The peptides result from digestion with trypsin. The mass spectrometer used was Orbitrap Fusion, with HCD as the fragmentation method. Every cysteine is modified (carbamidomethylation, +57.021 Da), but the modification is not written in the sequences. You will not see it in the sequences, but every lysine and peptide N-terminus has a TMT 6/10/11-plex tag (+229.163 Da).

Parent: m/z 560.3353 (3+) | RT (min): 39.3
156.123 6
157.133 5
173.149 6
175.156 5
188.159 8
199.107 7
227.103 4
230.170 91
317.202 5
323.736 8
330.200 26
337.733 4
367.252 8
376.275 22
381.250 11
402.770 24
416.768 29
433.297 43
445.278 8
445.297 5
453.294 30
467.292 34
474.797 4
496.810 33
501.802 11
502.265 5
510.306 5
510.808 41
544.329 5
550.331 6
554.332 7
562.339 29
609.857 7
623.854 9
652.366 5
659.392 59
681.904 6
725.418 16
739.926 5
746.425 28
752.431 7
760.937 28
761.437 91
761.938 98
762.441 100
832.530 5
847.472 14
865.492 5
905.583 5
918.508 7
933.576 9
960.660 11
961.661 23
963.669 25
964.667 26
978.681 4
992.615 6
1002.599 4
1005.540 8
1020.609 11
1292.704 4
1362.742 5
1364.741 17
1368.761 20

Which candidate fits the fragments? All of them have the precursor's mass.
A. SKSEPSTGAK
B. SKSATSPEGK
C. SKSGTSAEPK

Which one? B, SKSATSPEGK. Counting the matched b and y ions gives 8 for A, 21 for B and 8 for C.

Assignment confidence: confident
Fragment assignments:
whole tag	230.170
b1	317.202
y4^2	330.200
b2^2	337.733
y1	376.275
b3^2	381.250
b4^2	416.768
y2	433.297
b5^2	467.292
b6-H2O^2	501.802
b6^2	510.808
y3-H2O	544.329
b7-H2O^2	550.331
prec-H2O^3	554.332
y3	562.339
b8^2	623.854
b9^2	652.366
y4	659.392
y9^2	681.904
y5	746.425
b4	832.530
y6	847.472
a5	905.583
y7	918.508
b5	933.576
a6	992.615
b6-H2O	1002.599
y8	1005.540
b6	1020.609